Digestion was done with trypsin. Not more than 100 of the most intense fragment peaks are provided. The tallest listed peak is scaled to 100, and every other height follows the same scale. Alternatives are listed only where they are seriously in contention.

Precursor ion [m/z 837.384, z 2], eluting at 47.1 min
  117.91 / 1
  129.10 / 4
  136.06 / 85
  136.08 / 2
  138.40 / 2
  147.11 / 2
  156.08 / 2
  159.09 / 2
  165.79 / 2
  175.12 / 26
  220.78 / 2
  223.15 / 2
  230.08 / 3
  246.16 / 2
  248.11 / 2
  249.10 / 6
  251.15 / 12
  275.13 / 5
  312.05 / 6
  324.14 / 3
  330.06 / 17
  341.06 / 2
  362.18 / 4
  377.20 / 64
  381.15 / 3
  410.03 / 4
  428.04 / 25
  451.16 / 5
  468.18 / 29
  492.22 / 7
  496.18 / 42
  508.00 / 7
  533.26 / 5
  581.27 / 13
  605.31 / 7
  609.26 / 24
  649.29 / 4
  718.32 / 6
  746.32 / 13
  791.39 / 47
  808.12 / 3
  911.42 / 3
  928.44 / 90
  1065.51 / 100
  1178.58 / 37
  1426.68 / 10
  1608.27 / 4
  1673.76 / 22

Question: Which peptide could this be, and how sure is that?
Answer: DDQHLHHWLDMAR
Estimated confidence: very high

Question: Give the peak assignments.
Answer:
175.12  y1 +R
246.16  y2 +A
377.20  y3 +M
492.22  y4 +D
605.31  y5 +L
791.39  y6 +W
928.44  y7 +H
1065.51  y8 +H
533.26  y8++
1178.58  y9 +L
496.18  b4
609.26  b5 +L
746.32  b6 +H
649.29  b10++
911.42  y7-NH3
1426.68  y11-NH3
468.18  a4
581.27  a5
718.32  a6
1673.76  precursor
223.15  int. HL-CO
251.15  int. HL
275.13  int. HH
381.15  int. DQH
159.09  Imm-W

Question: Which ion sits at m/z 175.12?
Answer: m/z 175.12 is due to y1, that is, the last residue (R), charge 1+.